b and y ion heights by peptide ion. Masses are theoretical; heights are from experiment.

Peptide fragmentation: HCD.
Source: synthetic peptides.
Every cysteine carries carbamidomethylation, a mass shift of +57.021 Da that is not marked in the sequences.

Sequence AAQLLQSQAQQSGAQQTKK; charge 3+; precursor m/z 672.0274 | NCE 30
143.081	23	b2
147.113	6	y1
271.140	75	b3
275.208	3	y2
376.255	7	y3
384.224	33	b4
497.308	9	b5
504.314	5	y4
552.294	3	y10^2
587.812	11	y11^2
651.842	10	y12^2
695.358	63	y13^2
703.410	4	y6
759.387	70	y14^2
815.929	100	y15^2
847.463	24	y8
872.471	68	y16^2
936.500	13	y17^2
975.522	13	y9
1103.580	10	y10
1174.617	13	y11
1389.708	7	y13

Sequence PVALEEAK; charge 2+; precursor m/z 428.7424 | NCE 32
147.113	16	y1
197.128	33	b2
218.150	33	y2
268.166	18	b3
347.193	14	y3
381.250	4	b4
476.235	16	y4
510.292	4	b5
589.319	20	y5
639.335	3	b6
660.356	100	y6
759.425	46	y7

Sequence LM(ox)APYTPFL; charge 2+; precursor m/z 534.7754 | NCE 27
132.102	71	y1
261.127	30	b2
279.170	26	y2
332.164	36	b3
376.223	94	y3
693.328	100	b6
937.449	31	b8

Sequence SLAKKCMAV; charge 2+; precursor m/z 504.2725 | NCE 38
118.086	32	y1
189.123	32	y2
201.123	100	b2
272.160	22	b3
320.164	2	y3
344.694	6	b6^2
368.696	6	y6^2
400.255	2	b4
404.214	16	y7^2
410.214	2	b7^2
445.733	2	b8^2
460.756	6	y8^2
480.194	8	y4
528.350	4	b5
608.289	34	y5
688.381	8	b6
736.384	21	y6
807.422	39	y7
819.422	6	b7
890.459	4	b8

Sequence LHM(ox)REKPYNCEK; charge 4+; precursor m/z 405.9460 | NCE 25
147.113	9	y1
251.150	12	b2
357.852	3	b8^3
405.676	17	y6^2
436.186	9	y3
457.545	27	y10^3
492.224	2	b11^3
503.231	100	y11^3
536.274	4	b8^2
550.229	16	y4
593.295	2	b9^2
713.292	4	y5
810.345	2	y6

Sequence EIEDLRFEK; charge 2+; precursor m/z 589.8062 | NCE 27
147.113	32	y1
243.134	34	b2
276.155	5	y2
346.708	18	y5^2
372.177	4	b3
404.222	9	y6^2
423.224	9	y3
468.743	36	y7^2
487.203	7	b4
516.753	1	b8^2
525.285	38	y8^2
579.325	18	y4
600.288	1	b5
692.409	45	y5
756.389	6	b6
807.436	38	y6
903.457	6	b7
936.479	100	y7
1032.500	26	b8

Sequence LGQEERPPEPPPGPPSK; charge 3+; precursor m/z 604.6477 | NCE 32
147.113	22	y1
171.113	18	b2
299.171	15	b3
340.192	16	y7^2
388.719	52	y8^2
428.250	11	y4
485.272	8	y5
518.757	7	b9^2
550.293	10	y11^2
582.325	37	y6
628.343	10	y12^2
679.377	38	y7
692.865	28	y13^2
713.358	11	b6
757.386	78	y14^2
776.430	51	y8
821.415	22	y15^2
849.926	100	y16^2
1036.506	33	b9
1099.578	8	y11

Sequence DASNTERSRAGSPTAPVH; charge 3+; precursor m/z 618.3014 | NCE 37
156.077	100	y1
187.071	3	b2
255.145	3	y2
274.103	1	b3
311.171	1	y6^2
352.198	8	y3
388.146	1	b4
423.235	1	y4
489.194	1	b5
509.239	2	b9^2
540.283	1	y11^2
544.758	1	b10^2
573.268	1	b11^2
616.784	5	b12^2
621.336	1	y6
715.835	15	b14^2
751.353	26	b15^2
774.338	1	b7
799.880	13	b16^2
836.426	13	y9
849.414	15	b17^2

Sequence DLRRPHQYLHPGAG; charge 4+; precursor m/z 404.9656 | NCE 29
147.076	8	y2
229.118	13	b2
301.151	22	y4
327.163	3	y9^3
388.220	24	b6^2
439.571	48	b10^3
452.249	10	b7^2
471.921	4	b11^3
490.929	78	b12^3
514.608	18	b13^3
533.781	20	b8^2
551.294	11	y6
590.323	68	b9^2
658.852	100	b10^2

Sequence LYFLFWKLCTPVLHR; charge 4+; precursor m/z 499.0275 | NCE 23
175.119	2	y1
213.135	1	y3^2
277.155	32	b2
311.195	15	y5^2
312.178	3	y2
361.719	2	y6^2
424.223	8	b3
425.262	15	y3
437.245	2	y10^3
486.268	18	y11^3
523.962	18	y12^3
562.324	7	y9^2
572.985	100	y13^3
621.383	22	y5
627.340	32	y14^3
655.364	26	y10^2
722.431	2	y6
728.898	76	y11^2
785.440	33	y12^2
858.974	2	y13^2
882.461	1	y7
995.545	1	y8

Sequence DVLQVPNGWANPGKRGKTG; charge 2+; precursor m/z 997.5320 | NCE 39
215.103	100	b2
328.187	53	b3
456.245	17	b4
518.305	10	y5
555.314	3	b5
614.831	3	y12^2
646.399	3	y6
703.421	4	y7
720.379	7	y14^2
800.474	49	y8
914.517	14	y9
985.554	18	y10
1171.633	5	y11
1228.655	27	y12
1439.750	28	y14